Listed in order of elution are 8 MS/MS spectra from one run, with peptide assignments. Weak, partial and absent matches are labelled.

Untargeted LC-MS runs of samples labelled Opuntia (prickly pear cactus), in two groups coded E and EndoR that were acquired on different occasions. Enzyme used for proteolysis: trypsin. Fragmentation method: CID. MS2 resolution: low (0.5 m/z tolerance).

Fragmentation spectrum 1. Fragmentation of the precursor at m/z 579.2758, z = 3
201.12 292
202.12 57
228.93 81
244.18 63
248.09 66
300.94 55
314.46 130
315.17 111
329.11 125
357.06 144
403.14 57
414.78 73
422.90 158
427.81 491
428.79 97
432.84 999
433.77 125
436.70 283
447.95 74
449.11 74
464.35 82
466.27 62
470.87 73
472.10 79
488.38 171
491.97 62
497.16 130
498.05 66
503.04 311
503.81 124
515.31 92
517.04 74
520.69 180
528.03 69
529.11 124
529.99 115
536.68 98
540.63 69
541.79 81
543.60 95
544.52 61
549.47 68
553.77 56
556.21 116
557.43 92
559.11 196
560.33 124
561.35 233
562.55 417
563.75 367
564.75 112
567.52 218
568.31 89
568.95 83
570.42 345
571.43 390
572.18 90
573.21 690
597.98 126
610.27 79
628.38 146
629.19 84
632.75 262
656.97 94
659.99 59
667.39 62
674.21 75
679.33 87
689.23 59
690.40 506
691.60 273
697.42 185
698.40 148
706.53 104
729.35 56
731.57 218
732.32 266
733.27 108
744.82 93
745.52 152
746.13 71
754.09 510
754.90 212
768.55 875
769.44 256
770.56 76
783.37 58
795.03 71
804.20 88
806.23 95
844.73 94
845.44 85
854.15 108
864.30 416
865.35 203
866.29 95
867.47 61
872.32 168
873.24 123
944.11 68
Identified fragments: y_2 +TK 248.09, y_7 864.30, y_7++ 432.84, y_10++ +NSA 568.95, y_11++ +K 632.75, y_12++ +N[Deamidated] 690.40, y_14++ +GV 768.55, b_2 +AE 201.12, b_4 +GV 357.06, b_5 +N[Deamidated] 472.10, b_9 872.32, b_9++ 436.70, b_14++ 744.82, b_8-H2O 783.37, b_9-H2O++ 427.81, precursor-H2O+++ 573.21, y_7 13C 865.35
Proposed sequence: AEGVN[Deamidated]KNSAPEFQDTK (probable); or AEGVNKN[Deamidated]SAPEFQDTK (outside chance)
Same sequence; the site is what is uncertain.
Precursor mass error: -0.3 ppm
Measured neutral mass: 1734.806 Da
Residues whose order the peaks leave open: A1-E2, G3-V4, N7-A9, P10-D14, T15-K16

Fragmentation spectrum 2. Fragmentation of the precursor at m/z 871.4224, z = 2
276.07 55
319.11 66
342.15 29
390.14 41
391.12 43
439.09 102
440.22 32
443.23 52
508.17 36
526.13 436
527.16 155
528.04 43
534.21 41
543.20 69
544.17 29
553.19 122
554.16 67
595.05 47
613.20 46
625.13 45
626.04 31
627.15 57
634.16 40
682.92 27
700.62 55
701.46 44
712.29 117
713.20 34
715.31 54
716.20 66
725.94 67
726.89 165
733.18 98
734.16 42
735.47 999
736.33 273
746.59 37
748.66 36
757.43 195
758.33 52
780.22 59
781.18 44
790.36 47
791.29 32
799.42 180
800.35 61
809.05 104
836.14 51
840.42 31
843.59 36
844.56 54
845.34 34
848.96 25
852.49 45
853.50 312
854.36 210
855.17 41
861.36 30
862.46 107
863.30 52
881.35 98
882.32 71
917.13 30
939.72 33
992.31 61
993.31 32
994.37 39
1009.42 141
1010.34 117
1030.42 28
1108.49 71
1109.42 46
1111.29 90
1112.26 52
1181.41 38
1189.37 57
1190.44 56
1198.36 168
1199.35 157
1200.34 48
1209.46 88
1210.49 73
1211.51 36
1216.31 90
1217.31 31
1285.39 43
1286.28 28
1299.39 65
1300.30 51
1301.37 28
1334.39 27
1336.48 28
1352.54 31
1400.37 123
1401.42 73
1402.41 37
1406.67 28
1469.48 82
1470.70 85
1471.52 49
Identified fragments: y_3 +N[Deamidated]GK 319.11, y_4 +A 390.14, y_5 +Y 553.19, y_7 +NI 780.22, y_8 +T 881.35, y_9 +Q 1009.42, y_10 +V 1108.49, y_11 +T 1209.46, y_13++ +PY 735.47, y_14++ +Q 799.42, b_6 634.16, b_7 +V 733.18, b_8 +Q 861.36, b_12 1352.54, b_7-H2O 715.31, b_7-NH3 716.20, b_13-NH3 1406.67, a_4 342.15, precursor-H2O++ 862.46, b_7 13C 734.16, y_8 13C 882.32, y_10 13C 1109.42, y_11 13C 1210.49
Proposed sequence: SGQPYTVQTNIYAN[Deamidated]GK (probable)
Precursor mass error: -0.9 ppm
Measured neutral mass: 1740.830 Da
Residues whose order the peaks leave open: S1-G2, P4-Y5, N10-I11, N14-K16

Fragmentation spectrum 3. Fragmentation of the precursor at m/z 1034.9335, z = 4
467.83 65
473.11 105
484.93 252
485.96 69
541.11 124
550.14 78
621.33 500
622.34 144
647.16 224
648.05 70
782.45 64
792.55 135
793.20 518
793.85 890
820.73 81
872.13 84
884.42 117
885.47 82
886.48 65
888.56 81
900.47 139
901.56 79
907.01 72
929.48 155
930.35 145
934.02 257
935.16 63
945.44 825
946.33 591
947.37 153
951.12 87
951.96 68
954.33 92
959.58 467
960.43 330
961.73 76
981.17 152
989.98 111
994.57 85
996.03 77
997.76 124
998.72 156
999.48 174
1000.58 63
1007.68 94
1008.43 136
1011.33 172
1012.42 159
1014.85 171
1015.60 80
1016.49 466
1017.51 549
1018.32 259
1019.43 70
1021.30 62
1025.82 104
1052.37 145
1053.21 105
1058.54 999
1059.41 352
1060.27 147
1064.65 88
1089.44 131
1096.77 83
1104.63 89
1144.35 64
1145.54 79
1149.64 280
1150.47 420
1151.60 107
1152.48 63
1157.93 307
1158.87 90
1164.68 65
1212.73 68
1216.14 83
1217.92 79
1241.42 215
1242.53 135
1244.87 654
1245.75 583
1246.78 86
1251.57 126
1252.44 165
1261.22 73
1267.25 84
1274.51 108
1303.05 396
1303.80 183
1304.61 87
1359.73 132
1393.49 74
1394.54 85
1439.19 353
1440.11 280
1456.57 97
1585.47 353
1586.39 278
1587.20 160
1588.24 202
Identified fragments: y_6 550.14, y_7 +P 647.16, y_10 +PSN 945.44, y_11 +A 1016.49, y_12 +Q 1144.35, y_13 +P 1241.42, y_13++ 621.33, y_20++ 1011.33, y_23+++ +C[Carbamidomethyl]GH 792.55, y_26++ +C[Carbamidomethyl]HN 1393.49, b_30+++ 1096.77, y_11-NH3 999.48, b_11 or y_32+++ 1149.64, y_24++ or y_35+++ 1244.87, y_7 13C 648.05, y_10 13C 946.33, y_11-NH3 13C 1000.58, y_13 13C 1242.53
Proposed sequence: QTSSPGMPSYLISC[Carbamidomethyl]HNC[Carbamidomethyl]GHC[Carbamidomethyl]SDLSGC[Carbamidomethyl]PQAPSNPGGDSSK at M+2 (favoured); or QTSSPGMPSYLISC[Carbamidomethyl]HN[Deamidated]C[Carbamidomethyl]GHC[Carbamidomethyl]SDLSGC[Carbamidomethyl]PQAPSNPGGDSSK at M+1 (outside chance)
Either deamidation, or the instrument picked a heavier isotope.
Measured neutral mass: 4135.705 Da (M+2 peak)

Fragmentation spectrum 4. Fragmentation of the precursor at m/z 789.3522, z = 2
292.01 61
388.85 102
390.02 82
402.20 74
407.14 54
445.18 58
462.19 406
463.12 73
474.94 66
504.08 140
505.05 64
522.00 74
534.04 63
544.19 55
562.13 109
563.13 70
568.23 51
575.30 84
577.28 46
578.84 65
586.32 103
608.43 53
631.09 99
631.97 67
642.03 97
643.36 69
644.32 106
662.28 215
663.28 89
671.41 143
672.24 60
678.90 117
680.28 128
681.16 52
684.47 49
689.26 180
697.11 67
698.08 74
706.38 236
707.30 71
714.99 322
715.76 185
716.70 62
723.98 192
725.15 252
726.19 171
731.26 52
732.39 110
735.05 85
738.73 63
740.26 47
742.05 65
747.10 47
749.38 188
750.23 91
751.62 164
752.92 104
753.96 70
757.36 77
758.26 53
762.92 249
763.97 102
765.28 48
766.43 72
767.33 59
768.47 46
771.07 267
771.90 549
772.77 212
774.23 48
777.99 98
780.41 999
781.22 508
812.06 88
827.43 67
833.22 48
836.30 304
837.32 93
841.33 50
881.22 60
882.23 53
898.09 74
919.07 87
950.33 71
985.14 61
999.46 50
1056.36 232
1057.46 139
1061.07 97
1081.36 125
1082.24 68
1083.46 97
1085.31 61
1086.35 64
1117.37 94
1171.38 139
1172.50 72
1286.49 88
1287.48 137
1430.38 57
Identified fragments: y_4 462.19, y_5 +I 575.30, y_6 +S 662.28, y_7 +S 749.38, y_8 +S 836.30, y_9 +Y 999.46, y_10 +G 1056.36, y_11 +N[Deamidated] 1171.38, y_11++ 586.32, y_12 +D 1286.49, b_2 +QY 292.01, b_3 +D 407.14, b_4 +N[Deamidated] 522.00, b_6 +GY 742.05, b_12++ 680.28, y_4-NH3 445.18, y_7-H2O 731.26, b_4-H2O 504.08, b_5-NH3 562.13, b_6-NH3 725.15, b_7-NH3 812.06, b_8-H2O 898.09, b_9-H2O 985.14, b_6-H2O or b_13++ 723.98, precursor-H2O++ 780.41, y_4 13C 463.12, y_6 13C 663.28, y_7 13C 750.23, y_8 13C 837.32, y_10 13C 1057.46, y_11 13C 1172.50
Proposed sequence: QYDN[Deamidated]GYSSSIKDSI (secure)
Precursor mass error: +0.3 ppm
Measured neutral mass: 1576.690 Da
Residues whose order the peaks leave open: Q1-Y2, K11-D12, S13-I14

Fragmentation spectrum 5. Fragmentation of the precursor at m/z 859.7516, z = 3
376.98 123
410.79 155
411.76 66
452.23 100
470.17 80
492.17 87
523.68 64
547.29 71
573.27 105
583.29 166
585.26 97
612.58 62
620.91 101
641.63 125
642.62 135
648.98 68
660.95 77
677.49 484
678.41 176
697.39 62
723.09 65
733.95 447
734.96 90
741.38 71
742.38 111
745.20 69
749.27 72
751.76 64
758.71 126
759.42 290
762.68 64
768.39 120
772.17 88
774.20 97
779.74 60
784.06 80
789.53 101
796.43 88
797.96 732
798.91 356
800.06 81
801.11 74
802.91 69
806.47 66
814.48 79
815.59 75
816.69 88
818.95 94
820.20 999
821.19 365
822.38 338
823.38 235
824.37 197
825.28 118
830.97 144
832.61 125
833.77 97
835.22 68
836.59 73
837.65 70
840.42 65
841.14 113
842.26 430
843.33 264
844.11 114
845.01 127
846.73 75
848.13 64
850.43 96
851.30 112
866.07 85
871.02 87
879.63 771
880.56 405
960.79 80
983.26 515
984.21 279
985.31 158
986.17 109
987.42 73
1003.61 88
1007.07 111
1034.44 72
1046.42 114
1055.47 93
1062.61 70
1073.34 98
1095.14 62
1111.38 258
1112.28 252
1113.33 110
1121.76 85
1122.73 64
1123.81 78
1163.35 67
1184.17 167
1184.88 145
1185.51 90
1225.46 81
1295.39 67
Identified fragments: y_5 723.09, y_6 +P 820.20, y_6++ 410.79, y_7 +Y 983.26, y_7++ 492.17, y_8 +Q 1111.38, y_10 +AI 1295.39, y_16++ 1007.07, y_19++ +PTR 1184.17, b_7 749.27, b_11++ 641.63, b_12++ +A 677.49, b_13++ +I 733.95, b_14++ +Q 797.96, b_15++ +Y 879.63, y_6 13C 821.19, y_7 13C 984.21
Proposed sequence: LPPTRPSC[Carbamidomethyl]PLYAIQYPC[Carbamidomethyl]EVC[Carbamidomethyl]R (secure)
Precursor mass error: -0.3 ppm
Measured neutral mass: 2576.233 Da
Residues whose order the peaks leave open: L1-P2, P3-R5, P6-S7, C8-Y11, C17-R21

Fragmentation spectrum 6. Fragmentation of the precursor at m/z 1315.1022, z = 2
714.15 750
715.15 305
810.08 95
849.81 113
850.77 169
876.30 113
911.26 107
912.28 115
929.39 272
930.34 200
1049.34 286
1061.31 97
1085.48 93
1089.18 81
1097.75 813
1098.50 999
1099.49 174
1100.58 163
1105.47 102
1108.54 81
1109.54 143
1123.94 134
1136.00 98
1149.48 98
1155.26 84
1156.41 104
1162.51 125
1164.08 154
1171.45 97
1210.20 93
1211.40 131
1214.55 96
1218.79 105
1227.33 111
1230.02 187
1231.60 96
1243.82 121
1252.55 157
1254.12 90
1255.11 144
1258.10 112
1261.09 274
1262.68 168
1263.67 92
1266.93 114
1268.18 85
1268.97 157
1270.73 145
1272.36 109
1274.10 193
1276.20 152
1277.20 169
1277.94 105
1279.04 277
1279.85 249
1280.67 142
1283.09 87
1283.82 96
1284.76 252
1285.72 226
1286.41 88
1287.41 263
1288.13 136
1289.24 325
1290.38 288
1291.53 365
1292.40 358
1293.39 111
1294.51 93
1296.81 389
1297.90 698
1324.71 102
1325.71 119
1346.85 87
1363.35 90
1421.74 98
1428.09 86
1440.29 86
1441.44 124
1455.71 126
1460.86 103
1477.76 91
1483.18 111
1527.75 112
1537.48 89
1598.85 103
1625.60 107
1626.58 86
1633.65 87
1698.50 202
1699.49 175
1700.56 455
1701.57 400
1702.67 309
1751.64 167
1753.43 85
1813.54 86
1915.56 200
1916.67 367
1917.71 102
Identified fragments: y_6 714.15, y_9 +YYD 1155.26, y_12 +N[Deamidated]GI 1440.29, y_14 +PY 1700.56, y_14++ 850.77, y_15 +I 1813.54, b_9 929.39, b_17 1915.56, b_9-H2O 911.26, b_9-NH3 912.28, b_11-H2O 1171.45, b_12-H2O 1286.41, b_12-NH3 1287.41, y_6 13C 715.15, b_9 13C 930.34, y_14 13C 1701.57
Proposed sequence: FSVQAPGEIPYN[Deamidated]GIYYDPPDEEK (outside chance)
Measured neutral mass: 2628.190 Da

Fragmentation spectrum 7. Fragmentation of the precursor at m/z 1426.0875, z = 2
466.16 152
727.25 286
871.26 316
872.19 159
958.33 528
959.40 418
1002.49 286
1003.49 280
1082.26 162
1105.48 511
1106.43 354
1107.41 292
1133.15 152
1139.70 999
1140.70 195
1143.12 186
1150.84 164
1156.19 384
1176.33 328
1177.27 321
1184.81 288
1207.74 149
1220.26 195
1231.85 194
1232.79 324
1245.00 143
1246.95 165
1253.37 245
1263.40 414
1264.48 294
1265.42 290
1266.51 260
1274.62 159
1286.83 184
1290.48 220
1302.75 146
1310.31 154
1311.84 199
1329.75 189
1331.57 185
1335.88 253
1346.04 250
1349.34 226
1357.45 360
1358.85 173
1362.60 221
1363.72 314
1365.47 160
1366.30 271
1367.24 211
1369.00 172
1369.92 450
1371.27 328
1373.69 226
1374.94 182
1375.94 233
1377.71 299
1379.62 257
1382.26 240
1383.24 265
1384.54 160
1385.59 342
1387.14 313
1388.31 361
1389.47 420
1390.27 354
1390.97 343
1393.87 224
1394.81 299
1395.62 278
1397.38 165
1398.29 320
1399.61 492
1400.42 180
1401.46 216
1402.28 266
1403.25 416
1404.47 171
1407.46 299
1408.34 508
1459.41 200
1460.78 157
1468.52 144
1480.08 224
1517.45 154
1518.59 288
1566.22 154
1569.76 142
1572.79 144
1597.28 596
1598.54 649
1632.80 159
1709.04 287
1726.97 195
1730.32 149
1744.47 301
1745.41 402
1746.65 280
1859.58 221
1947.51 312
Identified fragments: y_4 466.16, y_7 +GGF 727.25, y_9 +GS 871.26, y_10 +S 958.33, y_11 +F 1105.48, y_12 +A 1176.33, y_13 +S 1263.40, y_17 1597.28, y_18 +F 1744.47, y_19 +D 1859.58, y_24++ 1156.19, b_12 1253.37, b_13 +G 1310.31, b_18 1745.41, b_14-H2O 1349.34, y_9 13C 872.19, y_11 13C 1106.43, y_13 13C 1264.48
Proposed sequence: FGDYGGYGSSDFGGGYSAFSGSGGFAGYR at M+1 (secure)
Measured neutral mass: 2850.160 Da (M+1 peak)
Residues whose order the peaks leave open: F1-G5, G6-S10, G14-Y16, G21-S22, G23-F25, A26-R29

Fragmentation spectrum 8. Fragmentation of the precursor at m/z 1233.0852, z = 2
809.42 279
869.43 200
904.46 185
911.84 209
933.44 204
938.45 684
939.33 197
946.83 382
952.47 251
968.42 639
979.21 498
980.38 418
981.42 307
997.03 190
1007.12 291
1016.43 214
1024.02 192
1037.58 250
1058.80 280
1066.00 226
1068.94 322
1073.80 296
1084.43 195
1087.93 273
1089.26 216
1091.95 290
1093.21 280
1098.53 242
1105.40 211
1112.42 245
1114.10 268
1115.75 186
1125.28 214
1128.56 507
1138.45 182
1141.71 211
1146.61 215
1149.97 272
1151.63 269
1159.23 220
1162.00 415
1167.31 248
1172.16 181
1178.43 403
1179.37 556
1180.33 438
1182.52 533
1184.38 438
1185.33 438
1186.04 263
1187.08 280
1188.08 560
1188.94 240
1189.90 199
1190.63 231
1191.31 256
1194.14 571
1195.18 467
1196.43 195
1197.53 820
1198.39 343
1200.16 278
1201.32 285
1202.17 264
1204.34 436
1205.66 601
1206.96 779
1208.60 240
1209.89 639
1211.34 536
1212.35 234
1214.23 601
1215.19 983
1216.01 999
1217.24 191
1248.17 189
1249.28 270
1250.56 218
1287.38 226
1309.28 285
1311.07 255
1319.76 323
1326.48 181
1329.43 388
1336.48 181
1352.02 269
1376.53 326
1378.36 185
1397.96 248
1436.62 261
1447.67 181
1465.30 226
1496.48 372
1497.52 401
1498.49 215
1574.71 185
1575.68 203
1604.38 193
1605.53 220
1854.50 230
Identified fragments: y_9 979.21, y_11 +SL 1179.37, y_14 +DTT 1496.48, y_17 +MQV 1854.50, b_8 869.43, b_9 +V 968.42, b_11 +DT 1184.38, b_11-NH3 1167.31, y_11 13C 1180.33, y_14 13C 1497.52
Proposed sequence: GPDLNLMQVDTTSLGLSEEDAMK at M+1 (outside chance)
Measured neutral mass: 2464.156 Da (M+1 peak)